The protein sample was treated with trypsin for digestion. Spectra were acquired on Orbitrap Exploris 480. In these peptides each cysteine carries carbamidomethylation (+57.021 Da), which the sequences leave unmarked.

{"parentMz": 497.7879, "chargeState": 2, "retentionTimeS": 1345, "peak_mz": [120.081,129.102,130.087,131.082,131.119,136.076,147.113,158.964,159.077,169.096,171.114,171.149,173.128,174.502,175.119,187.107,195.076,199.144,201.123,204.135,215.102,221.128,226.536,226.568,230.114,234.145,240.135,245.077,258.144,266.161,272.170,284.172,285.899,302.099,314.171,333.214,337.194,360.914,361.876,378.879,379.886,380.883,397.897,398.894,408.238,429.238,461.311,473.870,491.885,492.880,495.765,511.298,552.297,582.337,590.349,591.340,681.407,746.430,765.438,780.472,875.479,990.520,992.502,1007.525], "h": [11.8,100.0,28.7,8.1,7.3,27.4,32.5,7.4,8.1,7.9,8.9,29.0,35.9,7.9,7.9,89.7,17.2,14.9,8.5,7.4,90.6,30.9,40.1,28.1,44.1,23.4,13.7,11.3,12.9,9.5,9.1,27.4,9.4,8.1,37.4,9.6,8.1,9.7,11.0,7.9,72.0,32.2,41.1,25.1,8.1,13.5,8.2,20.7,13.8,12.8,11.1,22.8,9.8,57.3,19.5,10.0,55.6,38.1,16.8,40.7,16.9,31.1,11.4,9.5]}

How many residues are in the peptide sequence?
It has 10 residues.

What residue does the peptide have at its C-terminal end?
Lysine, written K.

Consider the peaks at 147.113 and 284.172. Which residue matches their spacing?
The spacing comes out at 137.059. That corresponds to histidine (H), residue mass 137.059.

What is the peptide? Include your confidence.
DVVVAGGLHK - 99%

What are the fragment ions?
129.102 y(1)-H2O+
130.087 y(1)-NH3+
147.113 y(1)+
187.107 a(2)+
215.102 b(2)+
266.161 y(2)-H2O+
284.172 y(2)+
314.171 b(3)+
511.298 y(5)+
582.337 y(6)+
681.407 y(7)+
780.472 y(8)+
Looks chimeric with: TQASLDEGVEKVSK, 3+, precursor 497.59. Ions: b(2)+ 230.114, y(2)+ 234.145, y(3)+ 333.214, y(4)+ 461.311, y(5)+ 590.349, y(8)+ 875.479